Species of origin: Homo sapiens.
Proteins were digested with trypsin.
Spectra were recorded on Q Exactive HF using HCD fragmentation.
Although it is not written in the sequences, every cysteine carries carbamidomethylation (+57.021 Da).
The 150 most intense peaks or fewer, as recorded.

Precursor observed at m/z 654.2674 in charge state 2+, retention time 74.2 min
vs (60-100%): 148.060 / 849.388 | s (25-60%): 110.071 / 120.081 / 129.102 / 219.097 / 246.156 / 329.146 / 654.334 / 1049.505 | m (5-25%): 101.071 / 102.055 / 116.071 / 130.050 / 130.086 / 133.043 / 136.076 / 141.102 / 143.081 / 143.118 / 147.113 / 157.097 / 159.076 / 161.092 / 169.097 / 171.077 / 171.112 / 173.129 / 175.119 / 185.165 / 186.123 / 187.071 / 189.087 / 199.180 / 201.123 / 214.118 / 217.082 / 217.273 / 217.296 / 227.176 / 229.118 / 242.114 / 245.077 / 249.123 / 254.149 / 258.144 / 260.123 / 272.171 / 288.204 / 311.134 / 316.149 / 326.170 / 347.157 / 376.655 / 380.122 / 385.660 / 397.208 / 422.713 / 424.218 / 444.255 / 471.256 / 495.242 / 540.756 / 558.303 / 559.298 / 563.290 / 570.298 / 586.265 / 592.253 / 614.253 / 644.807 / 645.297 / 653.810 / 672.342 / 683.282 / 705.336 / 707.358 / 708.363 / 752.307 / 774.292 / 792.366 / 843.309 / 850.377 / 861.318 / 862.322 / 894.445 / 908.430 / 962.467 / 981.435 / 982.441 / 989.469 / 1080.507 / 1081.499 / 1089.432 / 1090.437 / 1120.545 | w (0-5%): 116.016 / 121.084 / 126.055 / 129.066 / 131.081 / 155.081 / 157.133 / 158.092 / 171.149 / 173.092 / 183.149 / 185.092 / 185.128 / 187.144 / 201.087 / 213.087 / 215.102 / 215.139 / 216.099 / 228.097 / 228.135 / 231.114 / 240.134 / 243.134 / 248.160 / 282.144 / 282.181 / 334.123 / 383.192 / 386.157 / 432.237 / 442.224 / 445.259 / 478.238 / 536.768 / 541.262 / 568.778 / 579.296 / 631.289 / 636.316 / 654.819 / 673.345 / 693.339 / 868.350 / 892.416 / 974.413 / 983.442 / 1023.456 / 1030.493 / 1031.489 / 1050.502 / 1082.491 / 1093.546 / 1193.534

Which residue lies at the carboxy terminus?
Glutamate [E].

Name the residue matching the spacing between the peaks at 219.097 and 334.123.
The spacing of 115.026 matches aspartate (D), whose residue mass is 115.027.

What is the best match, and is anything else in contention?
* APIN(deam)GCCSLDAE, confident

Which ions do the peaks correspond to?
148.06: y1+, 219.10: y2+, 102.06: E immonium, 1089.43: b10+, 130.05: y1-H2O+, 169.10: b2+, 861.32: b8+, 843.31: b8-H2O+, 614.25: b6+, 1090.44: b10+ M+1, 133.04: C(cam) immonium, 141.10: a2+, 586.27: a6+, 397.21: b4+, 862.32: b8+ M+1, 774.29: b7+, 974.41: b9+, 282.18: b3+, 201.09: y2-H2O+, 334.12: y3+